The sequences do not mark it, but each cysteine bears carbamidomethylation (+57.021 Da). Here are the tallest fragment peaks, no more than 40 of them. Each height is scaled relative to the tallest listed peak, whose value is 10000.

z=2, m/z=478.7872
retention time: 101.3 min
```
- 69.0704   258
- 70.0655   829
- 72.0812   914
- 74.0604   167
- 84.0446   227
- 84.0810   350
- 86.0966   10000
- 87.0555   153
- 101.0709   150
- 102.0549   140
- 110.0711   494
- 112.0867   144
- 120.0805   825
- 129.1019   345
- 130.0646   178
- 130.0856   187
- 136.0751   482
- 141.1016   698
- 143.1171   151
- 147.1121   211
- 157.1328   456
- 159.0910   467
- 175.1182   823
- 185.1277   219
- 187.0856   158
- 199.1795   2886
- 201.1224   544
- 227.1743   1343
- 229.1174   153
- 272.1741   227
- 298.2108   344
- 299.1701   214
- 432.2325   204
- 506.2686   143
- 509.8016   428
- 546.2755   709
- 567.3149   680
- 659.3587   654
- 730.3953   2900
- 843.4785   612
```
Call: ILAINWAR
Reliability: confident
Calculated mass: 955.5603 Da; Backbone bonds with an ion: 6 of 7; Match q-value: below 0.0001; Precursor neutral mass: 955.560 Da; Order not shown by the fragments: W6-A7
Assignments:
```
- 69.0704   258 [unassigned]
- 70.0655   829 [unassigned]
- 72.0812   914 [unassigned]
- 74.0604   167 [unassigned]
- 84.0446   227 [unassigned]
- 84.0810   350 [unassigned]
- 86.0966   10000 [Imm-L/I]
- 87.0555   153 [Imm-N]
- 101.0709   150 [unassigned]
- 102.0549   140 [unassigned]
- 110.0711   494 [unassigned]
- 112.0867   144 [Imm-R-NH3]
- 120.0805   825 [unassigned]
- 129.1019   345 [unassigned]
- 130.0646   178 [unassigned]
- 130.0856   187 [unassigned]
- 136.0751   482 [unassigned]
- 141.1016   698 [unassigned]
- 143.1171   151 [unassigned]
- 147.1121   211 [unassigned]
- 157.1328   456 [int LA-CO]
- 159.0910   467 [Imm-W]
- 175.1182   823 [y_1]
- 185.1277   219 [int LA]
- 187.0856   158 [unassigned]
- 199.1795   2886 [a_2]
- 201.1224   544 [unassigned]
- 227.1743   1343 [b_2]
- 229.1174   153 [unassigned]
- 272.1741   227 [unassigned]
- 298.2108   344 [b_3]
- 299.1701   214 [int AIN]
- 432.2325   204 [y_3]
- 506.2686   143 [unassigned]
- 509.8016   428 [unassigned]
- 546.2755   709 [y_4]
- 567.3149   680 [unassigned]
- 659.3587   654 [y_5]
- 730.3953   2900 [y_6]
- 843.4785   612 [y_7]
```

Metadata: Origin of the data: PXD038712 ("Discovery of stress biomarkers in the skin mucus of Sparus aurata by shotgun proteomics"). The biological source of the sample is Sparus aurata. Sample conditions: material: skin mucus; treatment: repeated net-handling. Proteins were cut into peptides with trypsin. The mass spectrometer was Q Exactive.